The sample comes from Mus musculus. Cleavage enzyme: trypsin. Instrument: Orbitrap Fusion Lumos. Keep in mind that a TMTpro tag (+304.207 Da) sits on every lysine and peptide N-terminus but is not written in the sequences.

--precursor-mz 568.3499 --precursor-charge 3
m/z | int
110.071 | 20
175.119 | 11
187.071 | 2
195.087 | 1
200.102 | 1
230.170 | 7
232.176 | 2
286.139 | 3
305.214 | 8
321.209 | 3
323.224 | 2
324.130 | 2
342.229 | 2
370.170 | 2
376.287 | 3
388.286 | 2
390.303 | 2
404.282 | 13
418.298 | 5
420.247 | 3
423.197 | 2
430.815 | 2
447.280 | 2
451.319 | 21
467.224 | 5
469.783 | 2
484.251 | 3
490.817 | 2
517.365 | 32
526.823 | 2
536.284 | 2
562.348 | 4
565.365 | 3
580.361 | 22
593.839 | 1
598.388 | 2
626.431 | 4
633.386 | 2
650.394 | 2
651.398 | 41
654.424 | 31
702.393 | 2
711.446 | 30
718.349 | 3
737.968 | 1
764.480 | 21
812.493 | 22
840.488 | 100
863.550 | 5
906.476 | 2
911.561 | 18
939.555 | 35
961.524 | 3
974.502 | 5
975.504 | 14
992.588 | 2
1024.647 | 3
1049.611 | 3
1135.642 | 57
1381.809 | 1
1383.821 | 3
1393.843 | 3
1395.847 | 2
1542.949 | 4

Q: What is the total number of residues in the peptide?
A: The peptide has 10 residues.

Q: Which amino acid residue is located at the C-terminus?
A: That is lysine (K).

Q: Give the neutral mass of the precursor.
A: Result 1702.028 Da; calc: (m/z − 1.00728) × 3.

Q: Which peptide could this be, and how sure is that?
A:
#1 VLHGEVIAEK [99%]

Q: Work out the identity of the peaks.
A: 840.488 (b5), 651.398 (y3), 939.555 (b6), 517.365 (b2), 654.424 (b3), 711.446 (b4), 812.493 (a5), 580.361 (y2), 451.319 (y1), 764.480 (y4), 110.071 (H immonium), 911.561 (a6), 404.282 (b1), 305.214 (whole tag), 863.550 (y5), 562.348 (y2-H2O), 626.431 (a3), 286.139 (internal GEV), 1049.611 (y7), 376.287 (a1), 633.386 (y3-H2O), 526.823 (b7++), 187.071 (internal GE), 324.130 (internal HGE), 423.197 (internal HGEV), 992.588 (y6), 195.087 (internal HG), 593.839 (y8++)

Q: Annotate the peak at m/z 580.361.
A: m/z 580.361: y2, the last 2 residues (EK), charge 1+.

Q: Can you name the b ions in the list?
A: b1, b2, b3, b4, b5, b6 and b7.

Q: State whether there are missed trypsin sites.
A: The peptide contains none.

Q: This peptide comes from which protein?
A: Very-long-chain (3R)-3-hydroxyacyl-CoA dehydratase 1 (Hacd1, Q9QY80), residues 270 to 279.